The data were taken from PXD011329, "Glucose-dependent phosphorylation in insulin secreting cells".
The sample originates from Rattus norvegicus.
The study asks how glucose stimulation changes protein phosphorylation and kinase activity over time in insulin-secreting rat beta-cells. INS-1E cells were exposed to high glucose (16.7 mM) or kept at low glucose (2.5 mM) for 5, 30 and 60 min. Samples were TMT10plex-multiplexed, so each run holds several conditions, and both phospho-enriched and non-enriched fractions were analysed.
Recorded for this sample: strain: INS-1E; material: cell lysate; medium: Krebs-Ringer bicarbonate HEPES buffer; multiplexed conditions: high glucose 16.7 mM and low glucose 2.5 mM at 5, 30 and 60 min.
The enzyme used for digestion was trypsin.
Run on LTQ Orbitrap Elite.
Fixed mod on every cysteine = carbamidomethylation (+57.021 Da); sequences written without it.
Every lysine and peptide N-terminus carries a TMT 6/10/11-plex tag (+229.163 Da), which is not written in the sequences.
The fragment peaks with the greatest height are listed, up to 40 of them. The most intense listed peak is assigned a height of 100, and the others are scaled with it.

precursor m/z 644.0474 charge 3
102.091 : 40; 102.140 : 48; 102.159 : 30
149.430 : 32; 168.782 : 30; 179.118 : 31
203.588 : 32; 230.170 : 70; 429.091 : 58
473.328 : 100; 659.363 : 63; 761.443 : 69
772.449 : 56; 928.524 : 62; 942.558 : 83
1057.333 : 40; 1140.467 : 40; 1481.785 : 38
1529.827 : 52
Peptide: SVNEILGLVESSPK, probability 90%
Modifications: only the fixed ones
Formula: C80[13C]8H150N18[15N]2O27
Monoisotopic mass: 1929.1188 Da
Mass error: +0.8 ppm
Share of listed intensity explained: 38%
Bond coverage: 4 of 13
Protein: Caspase activity and apoptosis inhibitor 1 (Caap1, G3V6Y7)
Residues whose order the peaks leave open: S1-E4, L6-G7, L8-S12, P13-K14
Fragment assignments:
102.091 : 40 = unknown; 102.140 : 48 = unknown; 102.159 : 30 = unknown
149.430 : 32 = unknown; 168.782 : 30 = unknown; 179.118 : 31 = unknown
203.588 : 32 = unknown; 230.170 : 70 = whole tag; 429.091 : 58 = unknown
473.328 : 100 = y2; 659.363 : 63 = b4; 761.443 : 69 = unknown
772.449 : 56 = b5; 928.524 : 62 = unknown; 942.558 : 83 = b7
1057.333 : 40 = unknown; 1140.467 : 40 = unknown; 1481.785 : 38 = unknown
1529.827 : 52 = unknown